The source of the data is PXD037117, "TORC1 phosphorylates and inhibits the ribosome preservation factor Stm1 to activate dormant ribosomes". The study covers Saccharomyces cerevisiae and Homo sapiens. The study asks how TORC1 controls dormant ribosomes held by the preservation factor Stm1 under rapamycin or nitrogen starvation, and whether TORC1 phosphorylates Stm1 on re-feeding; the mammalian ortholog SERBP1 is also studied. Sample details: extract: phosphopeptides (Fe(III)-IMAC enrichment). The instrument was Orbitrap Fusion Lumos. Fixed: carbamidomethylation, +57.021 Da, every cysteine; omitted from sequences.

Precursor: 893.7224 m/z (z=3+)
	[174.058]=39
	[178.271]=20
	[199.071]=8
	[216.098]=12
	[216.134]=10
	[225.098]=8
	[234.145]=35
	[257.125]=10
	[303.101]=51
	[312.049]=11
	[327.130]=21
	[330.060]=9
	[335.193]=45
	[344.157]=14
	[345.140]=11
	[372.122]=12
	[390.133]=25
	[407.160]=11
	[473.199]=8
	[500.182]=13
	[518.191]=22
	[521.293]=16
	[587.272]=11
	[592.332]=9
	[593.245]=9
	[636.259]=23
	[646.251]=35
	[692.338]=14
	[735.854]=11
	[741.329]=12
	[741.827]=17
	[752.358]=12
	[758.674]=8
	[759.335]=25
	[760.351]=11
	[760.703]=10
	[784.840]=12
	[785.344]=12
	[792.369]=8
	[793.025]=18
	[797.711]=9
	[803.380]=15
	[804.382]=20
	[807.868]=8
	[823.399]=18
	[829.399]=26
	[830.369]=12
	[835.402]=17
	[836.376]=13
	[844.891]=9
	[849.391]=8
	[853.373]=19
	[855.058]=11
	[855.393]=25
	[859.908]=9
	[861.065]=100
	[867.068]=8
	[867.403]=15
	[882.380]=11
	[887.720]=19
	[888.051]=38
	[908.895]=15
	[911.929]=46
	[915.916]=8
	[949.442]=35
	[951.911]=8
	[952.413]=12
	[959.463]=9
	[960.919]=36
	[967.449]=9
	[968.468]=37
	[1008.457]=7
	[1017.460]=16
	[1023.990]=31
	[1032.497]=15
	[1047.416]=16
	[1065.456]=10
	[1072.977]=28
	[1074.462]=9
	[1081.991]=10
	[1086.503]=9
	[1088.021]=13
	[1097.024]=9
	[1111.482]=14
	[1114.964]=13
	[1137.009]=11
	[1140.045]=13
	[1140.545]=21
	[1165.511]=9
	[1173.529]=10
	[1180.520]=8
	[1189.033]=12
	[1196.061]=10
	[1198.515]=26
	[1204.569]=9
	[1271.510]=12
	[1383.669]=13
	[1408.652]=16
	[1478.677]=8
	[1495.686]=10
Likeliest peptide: [Acetyl]-MESQQLSQHSPISHGS[Phospho]ACASVTSK - 0.80 or [Acetyl]-MESQQLSQHSPIS[Phospho]HGSACASVTSK - 0.20
These differ only in where the modification sits.
Peak assignments (best match):
- 861.065: prec-H3PO4 3+
- 303.101: b2
- 911.929: y18-H3PO4 2+
- 335.193: y3
- 174.058: b1
- 888.051: prec-NH3 3+
- 968.468: y19-H3PO4 2+
- 960.919: y18 2+
- 646.251: b5
- 949.442: y10-H3PO4
- 234.145: y2
- 1072.977: y20-NH3 2+
- 1198.515: b10
- 390.133: b3
- 759.335: b6
- 636.259: y12 2+
- 518.191: b4
- 1140.545: y22-H3PO4 2+ isotope
- 327.130: internal-ESQ-H2O
- 804.382: y16-H3PO4 2+
- 853.373: y16 2+
- 887.720: prec-H2O 3+
- 793.025: y22 3+
- 823.399: y8
- 741.827: y14 2+ isotope
- 1017.460: y19 2+
- 1047.416: y10
- 521.293: y5
- 1408.652: b12
- 1032.497: y20-H3PO4 2+
- 908.895: y17-NH3 2+
- 692.338: y14-H3PO4 2+
- 1111.482: b9
- 344.157: internal-SQQ
- 836.376: b15-H2O 2+
- 1383.669: y14-H3PO4
- 500.182: b4-H2O
- 1140.045: y22-H3PO4 2+
- 216.098: internal-SQ
- 785.344: y15 2+ isotope
- 952.413: y18-NH3 2+
- 741.329: y14 2+
- 752.358: y7
- 372.122: b3-H2O
- 1189.033: y22 2+
- 784.840: y15 2+
- 1271.510: y12
- 587.272: y12-H3PO4 2+
- 760.351: b6 isotope
- 735.854: y15-H3PO4 2+
- 1137.009: y21-NH3 2+
- 345.140: internal-ESQ
- 1173.529: y12-H3PO4
- 216.134: y2-H2O
- 1495.686: b13
- 257.125: internal-QQ
- 1086.503: y11-H3PO4
- 1204.569: y23-H3PO4 2+
- 1074.462: b20-H3PO4 2+
- 592.332: y6
- 807.868: b14-H2O 2+
- 473.199: internal-ESQQ
- 225.098: internal-HS
- 951.911: y18-H2O 2+
- 1008.457: y19-H2O 2+